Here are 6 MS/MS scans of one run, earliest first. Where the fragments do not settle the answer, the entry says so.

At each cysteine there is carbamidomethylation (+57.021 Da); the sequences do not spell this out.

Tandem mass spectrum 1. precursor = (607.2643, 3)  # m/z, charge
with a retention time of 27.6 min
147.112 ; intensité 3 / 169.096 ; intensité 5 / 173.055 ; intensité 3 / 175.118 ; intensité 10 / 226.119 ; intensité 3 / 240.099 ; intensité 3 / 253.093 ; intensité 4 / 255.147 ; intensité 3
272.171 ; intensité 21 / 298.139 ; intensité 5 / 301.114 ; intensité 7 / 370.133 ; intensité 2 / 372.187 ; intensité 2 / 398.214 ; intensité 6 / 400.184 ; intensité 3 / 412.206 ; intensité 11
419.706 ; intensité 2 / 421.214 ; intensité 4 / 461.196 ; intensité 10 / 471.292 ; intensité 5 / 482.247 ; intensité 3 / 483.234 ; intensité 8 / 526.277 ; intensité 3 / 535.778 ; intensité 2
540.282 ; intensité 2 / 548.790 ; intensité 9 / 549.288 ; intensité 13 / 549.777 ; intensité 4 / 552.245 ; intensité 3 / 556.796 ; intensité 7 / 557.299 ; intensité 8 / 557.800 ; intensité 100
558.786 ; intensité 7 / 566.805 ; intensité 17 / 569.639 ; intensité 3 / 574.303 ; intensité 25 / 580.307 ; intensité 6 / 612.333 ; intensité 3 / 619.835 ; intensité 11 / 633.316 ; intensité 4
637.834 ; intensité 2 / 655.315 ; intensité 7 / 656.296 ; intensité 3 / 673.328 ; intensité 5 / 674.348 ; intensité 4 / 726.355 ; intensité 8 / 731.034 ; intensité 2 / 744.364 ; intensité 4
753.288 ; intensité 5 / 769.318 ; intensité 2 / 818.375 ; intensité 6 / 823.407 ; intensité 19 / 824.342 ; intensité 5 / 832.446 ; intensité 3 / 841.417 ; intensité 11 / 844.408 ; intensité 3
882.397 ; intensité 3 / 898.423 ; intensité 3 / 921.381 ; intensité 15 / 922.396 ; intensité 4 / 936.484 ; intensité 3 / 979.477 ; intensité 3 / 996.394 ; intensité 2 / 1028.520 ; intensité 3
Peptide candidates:
1. GDQVSQNGLPAEQGS[+79.9663]PR (0.90)
Modified residues: phosphorylation on S15 | Precursor mass error: -10.3 ppm | Taxon: Mus musculus
Labelled peaks: 272.171 y2 | 823.407 y8-H3PO4 | 921.381 y8 | 412.206 y8-H3PO4^2+ | 461.196 y8^2+ | 175.118 y1 | 726.355 y7-H3PO4 | 301.114 b3 | 655.315 y6-H3PO4 | 398.214 y4-H3PO4 | 753.288 y6 | 298.139 int. PAE | 824.342 y7 | 255.147 y2-NH3 | 526.277 y5-H3PO4 | 882.397 b9-NH3 | 173.055 b2 | 400.184 b4 | 936.484 y9-H3PO4 | 372.187 a4 | 769.318 b8-NH3

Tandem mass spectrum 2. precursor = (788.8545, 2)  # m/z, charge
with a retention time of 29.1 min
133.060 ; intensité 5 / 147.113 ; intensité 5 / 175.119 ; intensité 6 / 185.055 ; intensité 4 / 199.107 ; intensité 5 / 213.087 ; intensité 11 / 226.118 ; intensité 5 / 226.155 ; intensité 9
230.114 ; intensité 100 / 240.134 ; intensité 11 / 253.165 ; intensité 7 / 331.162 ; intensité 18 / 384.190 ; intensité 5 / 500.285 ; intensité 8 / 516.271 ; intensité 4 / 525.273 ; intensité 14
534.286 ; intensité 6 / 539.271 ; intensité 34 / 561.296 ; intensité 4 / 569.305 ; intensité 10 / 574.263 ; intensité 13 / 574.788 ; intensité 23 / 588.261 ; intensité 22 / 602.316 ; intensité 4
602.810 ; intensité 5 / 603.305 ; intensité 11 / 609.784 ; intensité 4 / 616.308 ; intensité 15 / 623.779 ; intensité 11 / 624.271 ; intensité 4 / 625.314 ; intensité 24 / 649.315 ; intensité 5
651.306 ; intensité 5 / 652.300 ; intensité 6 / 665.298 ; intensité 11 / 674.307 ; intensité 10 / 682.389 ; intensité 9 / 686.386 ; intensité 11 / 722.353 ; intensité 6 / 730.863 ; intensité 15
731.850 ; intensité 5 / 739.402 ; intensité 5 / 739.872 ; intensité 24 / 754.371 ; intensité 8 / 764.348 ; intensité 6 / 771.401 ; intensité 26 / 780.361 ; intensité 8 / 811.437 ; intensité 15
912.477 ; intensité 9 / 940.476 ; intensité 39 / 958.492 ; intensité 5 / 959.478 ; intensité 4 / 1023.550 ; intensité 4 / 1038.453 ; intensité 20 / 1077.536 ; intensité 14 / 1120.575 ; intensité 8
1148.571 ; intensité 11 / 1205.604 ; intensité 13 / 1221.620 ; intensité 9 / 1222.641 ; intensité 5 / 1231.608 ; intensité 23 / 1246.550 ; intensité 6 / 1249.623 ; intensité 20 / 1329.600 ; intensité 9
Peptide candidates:
1. LRTES[+79.9663]IEEHATPN (0.95)
Modified residues: phosphorylation on S5 | Precursor mass error: +0.9 ppm | Taxon: Mus musculus | Termini: one end was not made by the enzyme
Labelled peaks: 230.114 y2 | 940.476 b8-H3PO4 | 539.271 b9-H3PO4^2+ | 625.314 b11-H3PO4^2+ | 739.872 precursor-H3PO4^2+ | 574.788 b10-H3PO4^2+ | 588.261 b9^2+ | 1249.623 b11-H3PO4 | 1038.453 b8 | 331.162 y3 | 811.437 b7-H3PO4 | 1077.536 b9-H3PO4 | 1148.571 b10-H3PO4 | 623.779 b10^2+ | 665.298 b11-H2O^2+ | 213.087 y2-NH3 | 674.307 b11^2+ | 569.305 b5-H3PO4 | 682.389 b6-H3PO4 | 1329.600 b11-H2O | 780.361 b6 | 500.285 b4 | 253.165 b2-NH3 | 1246.550 b10 | 199.107 int. TP | 384.190 y4-H2O | 133.060 y1

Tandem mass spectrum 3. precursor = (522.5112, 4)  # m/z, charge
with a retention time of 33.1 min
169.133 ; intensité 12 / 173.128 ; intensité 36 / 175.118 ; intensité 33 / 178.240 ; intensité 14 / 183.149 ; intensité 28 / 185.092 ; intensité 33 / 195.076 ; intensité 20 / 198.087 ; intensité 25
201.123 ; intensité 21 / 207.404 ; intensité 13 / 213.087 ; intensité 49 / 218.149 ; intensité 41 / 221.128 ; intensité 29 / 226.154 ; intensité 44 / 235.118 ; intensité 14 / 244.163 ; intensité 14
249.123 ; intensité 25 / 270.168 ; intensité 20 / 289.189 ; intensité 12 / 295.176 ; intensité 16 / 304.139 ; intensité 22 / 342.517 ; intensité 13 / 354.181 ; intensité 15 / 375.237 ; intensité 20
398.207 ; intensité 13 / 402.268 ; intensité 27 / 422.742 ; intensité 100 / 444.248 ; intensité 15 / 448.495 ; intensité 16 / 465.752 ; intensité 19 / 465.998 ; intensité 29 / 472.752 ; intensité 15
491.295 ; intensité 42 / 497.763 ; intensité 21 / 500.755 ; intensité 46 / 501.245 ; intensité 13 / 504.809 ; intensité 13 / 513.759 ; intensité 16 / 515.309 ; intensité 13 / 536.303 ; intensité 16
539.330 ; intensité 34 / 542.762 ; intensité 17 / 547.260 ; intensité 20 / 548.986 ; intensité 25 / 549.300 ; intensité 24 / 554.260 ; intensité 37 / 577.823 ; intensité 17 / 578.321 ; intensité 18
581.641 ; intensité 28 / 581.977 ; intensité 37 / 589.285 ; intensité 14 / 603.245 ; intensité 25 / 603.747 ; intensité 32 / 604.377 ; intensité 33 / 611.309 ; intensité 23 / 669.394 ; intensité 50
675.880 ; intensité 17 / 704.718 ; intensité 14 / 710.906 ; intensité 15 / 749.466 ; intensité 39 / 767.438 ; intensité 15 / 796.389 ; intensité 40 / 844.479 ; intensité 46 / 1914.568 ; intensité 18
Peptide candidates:
1. GASPHATAKN[+0.9840]GYT[+79.9663]PLHIAAK isolated at M+1 (0.40)
2. GAS[+79.9663]PHATAKNGYTPLHIAAK isolated at M+2 (0.35)
3. GASPHATAKNGYT[+79.9663]PLHIAAK isolated at M+2 (0.10)
4. none of these (0.15)
Labelled peaks for the first candidate: 218.149 y2 | 749.466 y7 | 539.330 y5 | 402.268 y4 | 198.087 b3-H2O | 497.763 precursor-H3PO4^4+ | 201.123 y2-NH3 | 375.237 y7^2+ | 270.168 y5^2+ | 289.189 y3

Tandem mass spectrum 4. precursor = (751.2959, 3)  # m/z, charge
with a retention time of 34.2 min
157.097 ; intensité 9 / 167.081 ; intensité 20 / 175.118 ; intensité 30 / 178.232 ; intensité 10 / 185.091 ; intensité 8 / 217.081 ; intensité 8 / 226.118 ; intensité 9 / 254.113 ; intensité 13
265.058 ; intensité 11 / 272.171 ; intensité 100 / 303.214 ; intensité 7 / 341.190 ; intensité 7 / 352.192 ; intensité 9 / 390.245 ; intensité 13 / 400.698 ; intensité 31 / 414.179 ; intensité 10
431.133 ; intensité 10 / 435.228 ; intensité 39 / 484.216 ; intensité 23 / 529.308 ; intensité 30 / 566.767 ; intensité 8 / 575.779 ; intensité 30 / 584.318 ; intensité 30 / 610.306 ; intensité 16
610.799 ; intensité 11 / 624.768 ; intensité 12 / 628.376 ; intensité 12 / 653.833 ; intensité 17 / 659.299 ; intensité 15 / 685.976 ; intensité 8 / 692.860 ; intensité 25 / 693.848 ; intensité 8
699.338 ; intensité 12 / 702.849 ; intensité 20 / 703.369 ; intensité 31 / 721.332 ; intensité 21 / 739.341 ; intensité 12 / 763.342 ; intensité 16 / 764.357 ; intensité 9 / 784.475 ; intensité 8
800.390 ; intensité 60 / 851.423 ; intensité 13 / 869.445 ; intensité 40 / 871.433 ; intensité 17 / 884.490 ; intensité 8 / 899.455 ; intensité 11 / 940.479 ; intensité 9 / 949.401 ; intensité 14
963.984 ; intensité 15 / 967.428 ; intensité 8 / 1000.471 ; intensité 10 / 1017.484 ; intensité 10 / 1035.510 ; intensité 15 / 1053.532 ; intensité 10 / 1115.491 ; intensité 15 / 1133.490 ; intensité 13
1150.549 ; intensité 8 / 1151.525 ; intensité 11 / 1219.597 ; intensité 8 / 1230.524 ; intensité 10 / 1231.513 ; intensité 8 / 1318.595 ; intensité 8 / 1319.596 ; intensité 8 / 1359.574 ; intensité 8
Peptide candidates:
1. MGPSSS[+79.9663]PIPS[+79.9663]PSPS[+79.9663]PTDSKR (0.55)
2. MGPSS[+79.9663]SPIPS[+79.9663]PSPS[+79.9663]PTDSKR (0.15)
3. MGPS[+79.9663]SSPIPS[+79.9663]PSPS[+79.9663]PTDSKR (0.15)
4. none of these (0.15)
Same sequence; the site is what is uncertain.
Taxon: Mus musculus
Labelled peaks for the first candidate: 869.445 y8-H3PO4 | 435.228 y8-H3PO4^2+ | 703.369 y6 | 175.118 y1 | 484.216 y8^2+ | 659.299 y12-H3PO4^2+ | 949.401 y8-H2O | 1133.490 y10-H2O | 390.245 y3 | 739.341 b8-H3PO4 | 1151.525 y10 | 1053.532 y10-H3PO4 | 764.357 y14-H3PO4^2+ | 352.192 y6^2+ | 967.428 y8 | 303.214 y2

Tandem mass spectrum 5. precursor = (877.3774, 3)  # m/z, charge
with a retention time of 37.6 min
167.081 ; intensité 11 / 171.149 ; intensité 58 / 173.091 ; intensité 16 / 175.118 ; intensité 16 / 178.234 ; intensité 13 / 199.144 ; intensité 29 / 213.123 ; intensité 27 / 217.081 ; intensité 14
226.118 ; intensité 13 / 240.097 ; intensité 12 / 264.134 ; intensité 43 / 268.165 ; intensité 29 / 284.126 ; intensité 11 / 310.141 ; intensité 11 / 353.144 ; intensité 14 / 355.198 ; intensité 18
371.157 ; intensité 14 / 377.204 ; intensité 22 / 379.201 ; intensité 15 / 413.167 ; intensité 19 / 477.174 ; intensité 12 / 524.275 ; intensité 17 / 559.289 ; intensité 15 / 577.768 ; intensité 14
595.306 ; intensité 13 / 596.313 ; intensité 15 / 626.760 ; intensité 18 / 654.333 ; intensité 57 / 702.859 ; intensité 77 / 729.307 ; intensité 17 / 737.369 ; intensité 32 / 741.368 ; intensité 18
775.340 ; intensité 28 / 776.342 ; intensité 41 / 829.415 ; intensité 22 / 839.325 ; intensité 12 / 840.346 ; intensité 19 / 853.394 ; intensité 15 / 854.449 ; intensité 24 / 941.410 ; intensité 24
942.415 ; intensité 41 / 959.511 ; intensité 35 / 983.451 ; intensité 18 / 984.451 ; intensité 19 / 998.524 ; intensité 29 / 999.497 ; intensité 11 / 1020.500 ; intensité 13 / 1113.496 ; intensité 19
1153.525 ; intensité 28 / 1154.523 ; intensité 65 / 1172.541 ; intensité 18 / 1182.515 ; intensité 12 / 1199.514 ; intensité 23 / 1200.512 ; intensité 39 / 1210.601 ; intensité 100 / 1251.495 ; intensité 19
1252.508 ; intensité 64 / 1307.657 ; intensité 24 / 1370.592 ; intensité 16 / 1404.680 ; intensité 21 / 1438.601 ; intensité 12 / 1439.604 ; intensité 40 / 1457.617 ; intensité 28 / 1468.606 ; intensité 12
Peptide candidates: unidentified

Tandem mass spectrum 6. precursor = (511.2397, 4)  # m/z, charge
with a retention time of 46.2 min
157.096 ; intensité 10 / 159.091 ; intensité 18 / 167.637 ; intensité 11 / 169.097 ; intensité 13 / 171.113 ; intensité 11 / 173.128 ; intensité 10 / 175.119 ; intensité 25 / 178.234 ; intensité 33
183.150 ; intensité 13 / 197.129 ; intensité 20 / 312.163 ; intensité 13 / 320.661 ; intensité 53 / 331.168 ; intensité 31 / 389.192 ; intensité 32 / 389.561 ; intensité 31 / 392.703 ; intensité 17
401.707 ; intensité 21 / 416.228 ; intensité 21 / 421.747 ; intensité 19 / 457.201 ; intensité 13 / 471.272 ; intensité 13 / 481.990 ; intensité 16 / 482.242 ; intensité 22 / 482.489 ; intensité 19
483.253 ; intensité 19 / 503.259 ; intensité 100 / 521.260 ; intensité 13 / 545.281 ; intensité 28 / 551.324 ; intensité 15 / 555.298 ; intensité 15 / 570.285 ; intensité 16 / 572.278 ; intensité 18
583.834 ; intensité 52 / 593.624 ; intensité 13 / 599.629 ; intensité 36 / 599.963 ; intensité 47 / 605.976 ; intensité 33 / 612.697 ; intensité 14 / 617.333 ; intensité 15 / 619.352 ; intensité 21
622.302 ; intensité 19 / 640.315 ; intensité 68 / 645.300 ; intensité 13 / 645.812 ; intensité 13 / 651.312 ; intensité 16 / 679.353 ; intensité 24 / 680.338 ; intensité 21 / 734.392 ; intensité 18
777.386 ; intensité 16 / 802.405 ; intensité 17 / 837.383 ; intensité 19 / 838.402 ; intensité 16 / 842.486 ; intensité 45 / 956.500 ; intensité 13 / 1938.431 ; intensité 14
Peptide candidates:
1. QQRWS[+79.9663]WAGALHHSSPGR isolated at M+1 (0.90)
Modified residues: phosphorylation on S5 | Taxon: Mus musculus
Labelled peaks: 503.259 y5 | 640.315 y6 | 320.661 y6^2+ | 389.192 y7^2+ | 545.281 y11^2+ | 175.119 y1 | 416.228 y4 | 622.302 y6-H2O | 159.091 Imm-W | 777.386 y7 | 312.163 y3-NH3

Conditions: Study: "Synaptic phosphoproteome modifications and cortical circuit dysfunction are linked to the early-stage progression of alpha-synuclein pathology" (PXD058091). Origin (species): Mus musculus. Experimental condition: strain: C57; material: sensorimotor cortex homogenate; treatment: alpha-synuclein preformed fibrils; time: 3 months post-injection; extract: phosphopeptide enrichment (PolyMAC). Proteins were digested with trypsin. Spectra from Orbitrap Fusion Lumos, fragmentation method HCD.